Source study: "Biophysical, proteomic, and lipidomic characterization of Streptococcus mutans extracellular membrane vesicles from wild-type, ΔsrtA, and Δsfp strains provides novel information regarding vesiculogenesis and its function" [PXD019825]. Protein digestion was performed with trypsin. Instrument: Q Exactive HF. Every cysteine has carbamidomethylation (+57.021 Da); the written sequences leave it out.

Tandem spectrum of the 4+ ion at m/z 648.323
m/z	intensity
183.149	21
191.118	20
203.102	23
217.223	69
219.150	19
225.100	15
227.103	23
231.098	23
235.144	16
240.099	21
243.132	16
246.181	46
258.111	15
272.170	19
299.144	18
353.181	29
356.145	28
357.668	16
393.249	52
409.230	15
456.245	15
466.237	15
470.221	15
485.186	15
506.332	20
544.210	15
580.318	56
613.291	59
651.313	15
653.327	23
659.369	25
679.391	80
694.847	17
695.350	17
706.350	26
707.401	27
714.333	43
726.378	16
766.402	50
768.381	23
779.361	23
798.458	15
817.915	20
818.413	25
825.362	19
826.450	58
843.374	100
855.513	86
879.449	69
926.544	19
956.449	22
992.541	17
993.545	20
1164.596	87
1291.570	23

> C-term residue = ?
That is lysine (K).

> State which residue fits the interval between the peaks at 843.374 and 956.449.
The observed gap, 113.075, agrees with the residue mass of leucine or isoleucine (L/I), 113.084.

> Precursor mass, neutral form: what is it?
Evaluating 4 × (m/z − 1.00728) gives 2589.263 Da.

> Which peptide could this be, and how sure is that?
TEKPEEELVFSHGDLGDSNIFVK [very strong, 99%]

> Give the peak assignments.
203.102	a2
231.098	b2
246.181	y2
356.145	internal PEE
357.668	b6^2
393.249	y3
456.245	b4
470.221	b8-NH3^2
485.186	internal PEEE
506.332	y4
694.847	y13^2
695.350	y13^2 isotope
707.401	y6
714.333	b6
768.381	y14^2
817.915	y15^2
818.413	y15^2 isotope
825.362	b7-H2O
843.374	b7
879.449	y8
956.449	b8
992.541	y9
993.545	y9 isotope
1164.596	y11

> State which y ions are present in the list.
y2, y3, y4, y6, y8, y9, y11, y13, y14 and y15.

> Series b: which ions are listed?
b2, b4, b6, b7 and b8.